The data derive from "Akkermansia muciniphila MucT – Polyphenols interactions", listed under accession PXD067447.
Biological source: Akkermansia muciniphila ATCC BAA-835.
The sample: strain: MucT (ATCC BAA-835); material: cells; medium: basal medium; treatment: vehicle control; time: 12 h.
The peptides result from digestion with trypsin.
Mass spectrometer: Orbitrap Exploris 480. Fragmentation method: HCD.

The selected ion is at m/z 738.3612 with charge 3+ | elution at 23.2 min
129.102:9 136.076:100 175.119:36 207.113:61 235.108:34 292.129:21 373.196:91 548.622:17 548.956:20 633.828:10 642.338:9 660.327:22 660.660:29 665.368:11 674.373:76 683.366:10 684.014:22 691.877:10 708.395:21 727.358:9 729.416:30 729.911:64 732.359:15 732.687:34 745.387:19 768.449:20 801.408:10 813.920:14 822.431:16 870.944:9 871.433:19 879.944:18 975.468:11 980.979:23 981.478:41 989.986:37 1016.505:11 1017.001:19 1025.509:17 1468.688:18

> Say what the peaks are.
Imm-Y = 136.076, y1 = 175.119, a2 = 207.113, b2 = 235.108, b3 = 292.129, y6 2+ = 373.196, y11-NH3 2+ = 633.828, y11 2+ = 642.338, y17 3+ = 660.327, y17 3+ 13C = 660.660, y12-NH3 2+ = 683.366, y12 2+ = 691.877, prec-H2O 3+ = 732.359, prec-NH3 3+ = 732.687, y6 = 745.387, y14-NH3 2+ = 813.920, y14 2+ = 822.431, y15-H2O 2+ = 870.944, y15-NH3 2+ = 871.433, y15 2+ = 879.944, y17-H2O 2+ = 980.979, y17-NH3 2+ = 981.478, y17 2+ = 989.986, y18-H2O 2+ = 1016.505, y18-NH3 2+ = 1017.001, y18 2+ = 1025.509, b13 = 1468.688

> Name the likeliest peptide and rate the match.
YAGYDNFVGRPLDGYHGRR
Confidence: 0.99